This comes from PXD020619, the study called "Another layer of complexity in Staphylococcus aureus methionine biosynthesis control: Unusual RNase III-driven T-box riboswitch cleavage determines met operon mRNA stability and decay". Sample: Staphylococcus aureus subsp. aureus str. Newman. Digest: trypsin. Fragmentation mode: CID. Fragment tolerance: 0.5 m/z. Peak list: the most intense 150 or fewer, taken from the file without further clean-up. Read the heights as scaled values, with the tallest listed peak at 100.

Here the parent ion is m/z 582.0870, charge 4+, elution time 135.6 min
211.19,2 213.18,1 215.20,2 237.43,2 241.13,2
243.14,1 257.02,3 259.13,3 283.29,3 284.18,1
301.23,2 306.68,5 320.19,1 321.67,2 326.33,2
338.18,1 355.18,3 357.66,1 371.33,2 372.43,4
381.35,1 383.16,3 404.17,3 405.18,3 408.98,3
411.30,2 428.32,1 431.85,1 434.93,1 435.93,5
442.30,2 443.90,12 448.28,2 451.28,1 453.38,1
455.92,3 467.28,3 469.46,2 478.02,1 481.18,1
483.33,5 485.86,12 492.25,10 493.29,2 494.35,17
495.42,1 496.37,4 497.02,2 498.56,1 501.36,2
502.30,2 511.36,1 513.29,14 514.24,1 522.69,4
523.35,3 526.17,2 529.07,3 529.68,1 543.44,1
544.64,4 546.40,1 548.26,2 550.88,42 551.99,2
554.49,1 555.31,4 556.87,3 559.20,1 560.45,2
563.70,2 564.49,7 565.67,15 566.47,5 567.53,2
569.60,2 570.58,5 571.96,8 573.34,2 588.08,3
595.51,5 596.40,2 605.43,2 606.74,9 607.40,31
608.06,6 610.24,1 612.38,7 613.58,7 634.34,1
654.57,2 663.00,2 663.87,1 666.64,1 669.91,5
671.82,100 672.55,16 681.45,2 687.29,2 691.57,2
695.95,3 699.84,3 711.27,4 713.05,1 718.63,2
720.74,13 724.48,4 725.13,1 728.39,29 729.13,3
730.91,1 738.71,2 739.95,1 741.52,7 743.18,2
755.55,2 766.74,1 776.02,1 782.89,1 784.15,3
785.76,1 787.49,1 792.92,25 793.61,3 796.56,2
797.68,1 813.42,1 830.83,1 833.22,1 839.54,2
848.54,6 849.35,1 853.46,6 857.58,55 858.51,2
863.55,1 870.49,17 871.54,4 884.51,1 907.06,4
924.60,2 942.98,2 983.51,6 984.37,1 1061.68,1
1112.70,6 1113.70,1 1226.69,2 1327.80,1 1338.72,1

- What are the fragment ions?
  y3 (355.18), b4 (442.30), y8^2+ (443.90), b9^2+ (492.25), y9^2+ (494.35), b5 (513.29), b5 13C (514.24), y10^2+ (550.88), y5 (565.67), y5 13C (566.47), y11^2+ (607.40), b6 (612.38), y12^2+ (671.82), b13^2+ (720.74), y13^2+ (728.39), b7 (741.52), y14^2+ (792.92), b8-17 (853.46), y15^2+ (857.58), b8 (870.49), b8 13C (871.54), y16^2+ (907.06), b9 (983.51), b9 13C (984.37), b10 (1112.70), b10 13C (1113.70)

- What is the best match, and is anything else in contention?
  1. VLDNAVEELELITGQK[Label:13C(6)15N(2)]PLVTK[Label:13C(6)15N(2)] [secure, 99%]

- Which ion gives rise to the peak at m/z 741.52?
  m/z 741.52, ion b7, the first 7 residues (VLDNAVE), charge 1+.